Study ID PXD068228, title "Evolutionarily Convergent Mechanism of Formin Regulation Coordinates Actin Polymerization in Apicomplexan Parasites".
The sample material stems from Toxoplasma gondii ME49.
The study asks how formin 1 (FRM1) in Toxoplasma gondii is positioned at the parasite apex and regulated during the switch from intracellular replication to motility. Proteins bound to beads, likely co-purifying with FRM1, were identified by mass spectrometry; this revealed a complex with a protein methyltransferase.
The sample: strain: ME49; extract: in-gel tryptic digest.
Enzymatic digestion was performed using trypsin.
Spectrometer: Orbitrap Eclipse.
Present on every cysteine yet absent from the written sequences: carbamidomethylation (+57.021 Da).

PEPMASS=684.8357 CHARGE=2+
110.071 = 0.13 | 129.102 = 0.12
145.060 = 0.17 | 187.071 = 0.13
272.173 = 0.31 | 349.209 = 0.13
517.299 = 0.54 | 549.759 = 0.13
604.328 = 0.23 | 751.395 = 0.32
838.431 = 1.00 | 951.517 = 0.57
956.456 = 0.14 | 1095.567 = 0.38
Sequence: SGEGSLSFSPATTK
Conf.: firm, 99%
Molecular formula: C58H93N15O23 | Calculated monoisotopic mass: 1367.6569 Da | Error: -0.0 ppm | Explained intensity: 83% | Backbone bonds with an ion: 8 of 13 | Protein: Transmembrane protein (TGME49_222400, S8GJP5) | Location: 498-511 | Species: Toxoplasma gondii | Neutral mass: 1367.657 Da
What each peak is:
  129.102 y1-H2O
  145.060 b2
  187.071 GE internal
  349.209 y3
  517.299 y5
  604.328 y6
  751.395 y7
  838.431 y8
  951.517 y9
  1095.567 y11